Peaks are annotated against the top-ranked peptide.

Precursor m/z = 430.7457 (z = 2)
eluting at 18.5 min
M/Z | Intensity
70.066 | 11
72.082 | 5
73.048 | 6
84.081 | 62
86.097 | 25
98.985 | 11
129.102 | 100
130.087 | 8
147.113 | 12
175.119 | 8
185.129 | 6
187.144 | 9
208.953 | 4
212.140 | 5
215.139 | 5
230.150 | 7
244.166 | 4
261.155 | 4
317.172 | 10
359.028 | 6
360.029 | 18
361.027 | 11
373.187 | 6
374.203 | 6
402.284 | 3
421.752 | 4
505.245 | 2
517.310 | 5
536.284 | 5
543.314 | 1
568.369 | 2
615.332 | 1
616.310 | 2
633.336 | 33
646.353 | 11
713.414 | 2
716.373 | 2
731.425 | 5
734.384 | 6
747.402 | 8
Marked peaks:
- 129.102: y1-H2O
- 84.081: Imm-K-NH3
- 86.097: Imm-L/I
- 147.113: y1
- 646.353: y5
- 187.144: a2
- 130.087: y1-NH3
- 747.402: y6
- 374.203: y6^2
- 215.139: b2
- 517.310: y4
- 261.155: y2
Peptide: ITEKQNK [moderate, 70%]; alternatively LTEDVKR [very weak, 15%]
Another sequence also explains some of the peaks.
Observed mass: 859.477 Da

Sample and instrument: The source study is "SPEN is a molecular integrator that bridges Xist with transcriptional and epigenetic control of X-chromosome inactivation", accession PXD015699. The origin of the sample is Mus musculus. The sample: material: nuclear extract; extract: GFP-trap immunoprecipitate. The digestion used trypsin. Instrument used: Q Exactive HF-X. Fragmentation used: HCD.